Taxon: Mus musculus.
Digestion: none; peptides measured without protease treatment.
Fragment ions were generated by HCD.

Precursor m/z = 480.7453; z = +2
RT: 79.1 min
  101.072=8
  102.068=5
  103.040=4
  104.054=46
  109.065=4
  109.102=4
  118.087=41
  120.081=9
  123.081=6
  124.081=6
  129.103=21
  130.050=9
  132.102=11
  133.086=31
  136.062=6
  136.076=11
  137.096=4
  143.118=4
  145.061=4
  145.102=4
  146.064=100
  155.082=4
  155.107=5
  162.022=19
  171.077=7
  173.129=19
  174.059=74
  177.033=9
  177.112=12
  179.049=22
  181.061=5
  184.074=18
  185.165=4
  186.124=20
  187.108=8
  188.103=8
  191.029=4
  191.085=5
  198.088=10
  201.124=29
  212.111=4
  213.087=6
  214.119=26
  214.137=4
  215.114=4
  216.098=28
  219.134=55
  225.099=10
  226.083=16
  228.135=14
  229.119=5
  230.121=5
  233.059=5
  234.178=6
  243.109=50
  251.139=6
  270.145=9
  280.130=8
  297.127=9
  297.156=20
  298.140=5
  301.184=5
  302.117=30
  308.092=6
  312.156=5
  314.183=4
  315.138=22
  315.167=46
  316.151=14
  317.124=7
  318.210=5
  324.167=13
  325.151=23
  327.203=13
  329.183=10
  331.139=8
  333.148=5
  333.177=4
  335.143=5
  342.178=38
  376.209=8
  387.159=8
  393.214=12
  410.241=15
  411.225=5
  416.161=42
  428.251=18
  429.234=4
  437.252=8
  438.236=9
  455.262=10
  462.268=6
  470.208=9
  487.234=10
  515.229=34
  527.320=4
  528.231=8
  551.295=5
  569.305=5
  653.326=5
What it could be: {"(ac)-MQNVINTV": "99%"}
Mods: acetylation on the N-terminus
Elemental formula: C40H69N11O14S
Monoisotopic mass: 959.4746 Da
Explained intensity: 45%
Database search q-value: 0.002
Protein: Ubiquitin-like-conjugating enzyme ATG3 (Atg3, Q9CPX6)
Location: 1-8
Taxon: Mus musculus
Precursor neutral mass: 959.476 Da
Ions assigned:
118.087 y1
219.134 y2
333.177 y3
174.059 b1
302.117 b2
416.161 b3
515.229 b4
201.124 y2-H2O
315.167 y3-H2O
316.151 y3-NH3
428.251 y4-H2O
429.234 y4-NH3
527.320 y5-H2O
146.064 a1
487.234 a4
327.203 internal NVI
329.183 internal INT
342.178 internal QNV
455.262 internal QNVI
101.072 imm(Q)
104.054 imm(M)